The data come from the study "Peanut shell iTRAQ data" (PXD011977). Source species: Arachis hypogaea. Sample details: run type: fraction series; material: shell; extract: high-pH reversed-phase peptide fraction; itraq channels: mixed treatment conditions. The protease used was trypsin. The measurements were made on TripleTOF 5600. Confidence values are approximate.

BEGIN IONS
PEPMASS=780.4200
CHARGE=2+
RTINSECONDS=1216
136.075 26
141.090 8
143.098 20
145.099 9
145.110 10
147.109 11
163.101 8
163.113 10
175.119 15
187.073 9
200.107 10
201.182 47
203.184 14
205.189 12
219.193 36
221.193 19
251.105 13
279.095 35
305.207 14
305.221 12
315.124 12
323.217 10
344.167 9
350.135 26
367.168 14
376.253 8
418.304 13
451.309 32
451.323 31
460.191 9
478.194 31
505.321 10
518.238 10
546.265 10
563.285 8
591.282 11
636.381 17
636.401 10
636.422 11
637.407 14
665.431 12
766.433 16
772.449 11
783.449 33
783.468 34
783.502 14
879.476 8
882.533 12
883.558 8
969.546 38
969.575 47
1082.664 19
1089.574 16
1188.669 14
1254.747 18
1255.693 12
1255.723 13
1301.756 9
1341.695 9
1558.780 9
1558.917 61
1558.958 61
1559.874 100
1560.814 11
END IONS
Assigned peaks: 451.323 y(1), 636.401 y(3), 783.468 y(4), 882.533 y(5), 969.575 y(6), 1082.664 y(7), 279.095 b(2), 350.135 b(3), 478.194 b(4), 591.282 b(5), 766.433 y(4)-NH3, 460.191 b(4)-H2O, 251.105 a(2), 563.285 a(5), 136.075 Imm-Y
Ranking:
1. YDAQISVFGQK[iTRAQ8plex] (prob. 0.99)
Modifications: an iTRAQ 8-plex tag on K11 | Calculated mass: 1558.8298 Da | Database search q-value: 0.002 | Precursor neutral mass: 1558.825 Da | Order not shown by the fragments: Y1-D2, G9-Q10